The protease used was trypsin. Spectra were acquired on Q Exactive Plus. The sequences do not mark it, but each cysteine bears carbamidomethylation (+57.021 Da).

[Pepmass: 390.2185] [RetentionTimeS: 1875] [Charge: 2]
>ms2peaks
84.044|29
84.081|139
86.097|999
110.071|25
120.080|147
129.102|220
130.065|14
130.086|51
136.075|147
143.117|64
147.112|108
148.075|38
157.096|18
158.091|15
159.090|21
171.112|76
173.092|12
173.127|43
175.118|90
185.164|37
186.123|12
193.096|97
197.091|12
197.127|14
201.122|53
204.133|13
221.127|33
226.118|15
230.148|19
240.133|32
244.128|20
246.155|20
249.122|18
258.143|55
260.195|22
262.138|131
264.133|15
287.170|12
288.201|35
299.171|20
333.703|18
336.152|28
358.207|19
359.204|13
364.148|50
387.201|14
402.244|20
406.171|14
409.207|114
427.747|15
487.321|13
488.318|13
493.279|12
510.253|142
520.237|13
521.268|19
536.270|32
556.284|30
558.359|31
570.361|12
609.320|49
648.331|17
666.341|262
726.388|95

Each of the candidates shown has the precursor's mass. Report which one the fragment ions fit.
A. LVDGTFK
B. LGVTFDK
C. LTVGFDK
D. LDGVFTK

Choice B (LGVTFDK).

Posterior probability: 0.99
Fragment ions: 84.081 [K-NH3 immonium], 86.097 [L/I immonium], 120.080 [F immonium], 129.102 [y1-H2O], 130.086 [y1-NH3], 143.117 [a2], 147.112 [y1], 157.096 [GV internal], 171.112 [b2], 173.127 [VT-CO internal], 201.122 [VT internal], 221.127 [TF-CO internal], 240.133 [GVT-H2O internal], 244.128 [y2-H2O], 249.122 [TF internal], 258.143 [GVT internal], 262.138 [y2], 364.148 [TFD internal], 409.207 [y3], 510.253 [y4], 609.320 [y5], 648.331 [y6-H2O], 666.341 [y6]